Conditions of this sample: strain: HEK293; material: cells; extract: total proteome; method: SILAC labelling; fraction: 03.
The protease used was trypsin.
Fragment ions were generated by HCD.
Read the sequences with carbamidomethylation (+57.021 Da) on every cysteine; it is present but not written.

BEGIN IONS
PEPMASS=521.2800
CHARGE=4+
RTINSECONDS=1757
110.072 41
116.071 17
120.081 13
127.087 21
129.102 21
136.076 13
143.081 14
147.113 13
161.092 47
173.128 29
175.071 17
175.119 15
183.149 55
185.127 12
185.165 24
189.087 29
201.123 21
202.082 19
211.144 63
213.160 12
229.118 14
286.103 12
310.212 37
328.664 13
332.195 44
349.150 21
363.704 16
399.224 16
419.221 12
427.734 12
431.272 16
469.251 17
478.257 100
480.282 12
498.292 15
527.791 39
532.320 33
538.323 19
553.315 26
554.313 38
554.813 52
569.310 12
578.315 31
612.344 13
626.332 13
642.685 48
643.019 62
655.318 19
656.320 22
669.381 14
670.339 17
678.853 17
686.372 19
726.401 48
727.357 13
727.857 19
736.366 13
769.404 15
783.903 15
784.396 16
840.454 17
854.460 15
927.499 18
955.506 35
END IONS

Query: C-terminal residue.
The residue is lysine (K).

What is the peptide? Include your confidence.
TSPLVLDSNTVTQGHTAGRK [high, 99%]

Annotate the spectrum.
478.26: y9²⁺
211.14: int(PL)
183.15: int(PL-CO)
726.40: b7
161.09: a2
110.07: immonium H
527.79: y10²⁺
310.21: int(PLV)
955.51: y9
532.32: y5
578.32: y11²⁺
173.13: int(TV-CO)
189.09: b2
185.17: int(LV-CO)
129.10: y1-H2O
201.12: int(TV)
538.32: int(PLVLD)
727.86: y14-NH3²⁺
202.08: int(SN)
469.25: y9-H2O²⁺
670.34: y13-NH3²⁺
678.85: y13²⁺
784.40: y15-NH3²⁺
399.22: b4
363.70: y7²⁺
431.27: y4
854.46: y8
498.29: b5
783.90: y15-H2O²⁺
669.38: y6
229.12: int(LD)
736.37: y14²⁺
727.36: y14-H2O²⁺
147.11: y1
626.33: y12-H2O²⁺
213.16: int(LV)
480.28: b5-H2O
419.22: y8-NH3²⁺
569.31: y11-H2O²⁺
427.73: y8²⁺